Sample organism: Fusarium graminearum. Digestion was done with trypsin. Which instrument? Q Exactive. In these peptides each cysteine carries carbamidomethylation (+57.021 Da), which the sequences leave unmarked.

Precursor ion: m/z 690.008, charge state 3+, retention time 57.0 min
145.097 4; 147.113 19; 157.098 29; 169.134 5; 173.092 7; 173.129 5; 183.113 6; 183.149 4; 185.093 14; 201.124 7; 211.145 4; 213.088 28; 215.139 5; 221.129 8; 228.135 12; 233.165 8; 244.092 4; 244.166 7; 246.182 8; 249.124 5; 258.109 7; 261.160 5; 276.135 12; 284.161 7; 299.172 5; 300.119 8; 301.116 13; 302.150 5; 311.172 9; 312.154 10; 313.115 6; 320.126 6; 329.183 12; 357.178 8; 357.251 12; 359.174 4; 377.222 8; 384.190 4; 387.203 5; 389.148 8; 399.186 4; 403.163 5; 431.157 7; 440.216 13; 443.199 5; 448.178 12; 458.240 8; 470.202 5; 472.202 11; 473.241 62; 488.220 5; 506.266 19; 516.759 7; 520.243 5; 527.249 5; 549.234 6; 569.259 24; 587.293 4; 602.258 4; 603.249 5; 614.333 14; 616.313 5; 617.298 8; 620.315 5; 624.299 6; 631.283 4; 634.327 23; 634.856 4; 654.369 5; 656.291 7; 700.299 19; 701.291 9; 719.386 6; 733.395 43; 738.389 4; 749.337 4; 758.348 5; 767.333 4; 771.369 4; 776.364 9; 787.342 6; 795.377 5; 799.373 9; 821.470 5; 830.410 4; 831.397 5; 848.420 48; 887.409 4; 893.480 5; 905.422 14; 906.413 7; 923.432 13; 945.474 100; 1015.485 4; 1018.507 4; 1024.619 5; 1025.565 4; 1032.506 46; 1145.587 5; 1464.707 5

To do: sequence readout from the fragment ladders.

Taking the precursor at m/z 690.008 with its charge of 3+, we get a neutral mass of 2067.002 Da.

Beginning at water plus a proton (19.018), read the y ions from the C-terminus:
y1 147.113: +128.095 = K
y2 246.182: +99.069 = V
y3 377.222: +131.040 = M
y4 506.266: +129.044 = E
y5 634.327: +128.061 = Q
y6 733.395: +99.068 = V
y7 848.420: +115.025 = D
y8 945.474: +97.054 = P
y9 1032.506: +87.032 = S
y10 1145.587: +113.081 = L/I
y? 1464.707: +319.120 = a gap of unknown composition
Delta (MH+ - last y): 603.30 = a gap of unknown composition

Reading the b ions from the N-terminus, with a proton (1.007) as the start:
b? 157.098: +156.091 = a gap consistent with R, or G + V
b? 228.135: +71.037 = A
b? 329.183: +101.048 = T
b? 776.364: +447.181 = a gap of unknown composition
b? 923.432: +147.068 = F

Joining the ladders at b 329.183 and y 1464.707: 275.13 = a gap consistent with F + Q, or K + M(+15.99)
Joining the ladders at b 776.364 and y 1464.707: 172.05 = a gap consistent with D + G

Putting the steps together: [156.091 Da]AT[275.13 Da][172.05 Da]FLSPDVQEMVK. This is not a full sequence. L = Leu or Ile.

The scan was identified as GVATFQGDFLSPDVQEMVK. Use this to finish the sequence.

GV accounts for the 156.091 gap (calc. 156.090).
FQ accounts for the 275.13 gap (calc. 275.127).
GD accounts for the 172.05 gap (calc. 172.048).
Total: 2066.998 Da calculated, 2067.002 Da from the precursor.

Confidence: secure
Peak assignments: y1 at 147.113 | y2 at 246.182 | y3 at 377.222 | y4 at 506.266 | y5 at 634.327 | y6 at 733.395 | y7 at 848.420 | y8 at 945.474 | y8^2 at 473.241 | y9 at 1032.506 | y9^2 at 516.759 | y10 at 1145.587 | y13 at 1464.707 | b2 at 157.098 | b3 at 228.135 | b4 at 329.183 | b8 at 776.364 | b9 at 923.432 | y5-H2O at 616.313 | y5-NH3 at 617.298 | y7-H2O at 830.410 | y7-NH3 at 831.397 | y9-NH3 at 1015.485 | b4-H2O at 311.172 | b5-H2O at 458.240 | b8-H2O at 758.348 | b9-H2O at 905.422 | b10-H2O at 1018.507 | internal AT-CO at 145.097 | internal AT at 173.092 | internal LS-CO at 173.129 | internal LS-H2O at 183.113 | internal SP at 185.093 | internal LS at 201.124 | internal PD at 213.088 | internal TF-CO at 221.129 | internal FL-CO at 233.165 | internal TF at 249.124 | internal QE at 258.109 | internal FL at 261.160 | internal FQ at 276.135 | internal SPD at 300.119 | internal QGD at 301.116 | internal PDV at 312.154 | internal GDF at 320.126 | internal VQE at 357.178 | internal QEM at 389.148 | internal SPDV at 399.186 | internal PDVQ at 440.216 | internal DVQE at 472.202 | internal VQEM at 488.220 | internal PDVQE at 569.259 | internal PDVQEM at 700.299